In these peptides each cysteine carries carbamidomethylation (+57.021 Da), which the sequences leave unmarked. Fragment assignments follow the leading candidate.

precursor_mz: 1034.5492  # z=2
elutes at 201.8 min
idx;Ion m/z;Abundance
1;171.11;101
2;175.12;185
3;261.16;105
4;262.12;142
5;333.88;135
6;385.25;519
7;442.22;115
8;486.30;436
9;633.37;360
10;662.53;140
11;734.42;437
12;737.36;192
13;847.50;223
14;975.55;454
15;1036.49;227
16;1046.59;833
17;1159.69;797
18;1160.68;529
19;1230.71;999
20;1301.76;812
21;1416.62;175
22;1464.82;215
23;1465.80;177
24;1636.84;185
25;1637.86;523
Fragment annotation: 1230.71 y11; 1046.59 y9; 1301.76 y12; 1159.69 y10; 385.25 y3; 975.55 y8; 734.42 y6; 486.30 y4; 633.37 y5; 847.50 y7; 1464.82 y13; 175.12 y1; 1636.84 y15; 262.12 FN internal; 261.16 LF internal; 171.11 b2
Assignment: GLFNGDYAALAQLTFTPIR
ID confidence: 99%
Alternative assignments: none found
Calculated monoisotopic mass: 2067.0789 Da
Error: +2.4 ppm
Bonds covered: 14 of 18
Neutral mass: 2067.084 Da
Order not shown by the fragments: G1-L2, F3-N4, G5-D6, P17-I18

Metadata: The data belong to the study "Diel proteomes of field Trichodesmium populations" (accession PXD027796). Hand-picked colonies rinsed in filtered seawater, collected on 0.2 µm filters and flash frozen; SDS protein extraction, tube-gel trypsin digestion; 4 h C18 nanoLC gradient on a Q Exactive HF, MS1 m/z 380-1280, data-dependent acquisition. Proteins were digested with trypsin. Acquired on Q Exactive HF.